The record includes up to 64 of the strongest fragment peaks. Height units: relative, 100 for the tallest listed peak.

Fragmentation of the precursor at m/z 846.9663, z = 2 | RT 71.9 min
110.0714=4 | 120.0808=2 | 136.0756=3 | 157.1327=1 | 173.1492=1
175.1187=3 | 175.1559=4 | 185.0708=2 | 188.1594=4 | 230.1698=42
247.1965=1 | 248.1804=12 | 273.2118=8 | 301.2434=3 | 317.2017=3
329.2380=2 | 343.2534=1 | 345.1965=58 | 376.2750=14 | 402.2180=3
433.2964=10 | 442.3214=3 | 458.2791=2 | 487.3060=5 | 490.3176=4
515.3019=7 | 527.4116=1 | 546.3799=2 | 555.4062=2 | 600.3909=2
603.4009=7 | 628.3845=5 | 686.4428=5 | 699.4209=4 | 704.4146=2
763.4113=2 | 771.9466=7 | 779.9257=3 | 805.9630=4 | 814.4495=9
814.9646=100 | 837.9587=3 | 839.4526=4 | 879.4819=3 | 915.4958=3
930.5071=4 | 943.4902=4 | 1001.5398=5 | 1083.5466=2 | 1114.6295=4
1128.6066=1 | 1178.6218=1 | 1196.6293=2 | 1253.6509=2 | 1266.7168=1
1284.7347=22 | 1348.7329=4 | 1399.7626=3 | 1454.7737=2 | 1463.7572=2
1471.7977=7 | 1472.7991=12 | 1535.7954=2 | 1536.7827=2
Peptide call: (tmt)-N(deam)GILADEM(ox)GLGK(tmt), 0.99
Modified residues: a TMT 6/10/11-plex tag on the N-terminus, deamidation on N1, oxidation on M8 and a TMT 6/10/11-plex tag on K12
Calculated mass: 1691.9170 Da
Precursor error: +0.6 ppm
Bond coverage: 11 of 11
Measured neutral mass: 1691.918 Da
Ions assigned: 814.9646 -> p-CH4SO(2+), 345.1965 -> b1, 230.1698 -> intact tag, 1284.7347 -> y11-CH4SO, 376.2750 -> y1, 433.2964 -> y2, 814.4495 -> b6, 603.4009 -> y4, 515.3019 -> b3, 686.4428 -> y5-CH4SO, 628.3845 -> b4, 487.3060 -> a3, 1001.5398 -> y8-CH4SO, 1114.6295 -> y9-CH4SO, 930.5071 -> y7-CH4SO, 1348.7329 -> y11, 943.4902 -> b7, 699.4209 -> b5, 402.2180 -> b2, 879.4819 -> y6, 837.9587 -> p-H2O(2+), 915.4958 -> a7, 317.2017 -> a1, 1196.6293 -> b10-CH4SO, 600.3909 -> a4, 1253.6509 -> b11-CH4SO, 1083.5466 -> b9-CH4SO, 546.3799 -> y3, 1178.6218 -> y9

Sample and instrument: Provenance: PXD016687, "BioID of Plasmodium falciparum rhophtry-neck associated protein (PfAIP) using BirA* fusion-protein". Source species: Plasmodium falciparum. Cleavage enzyme: trypsin.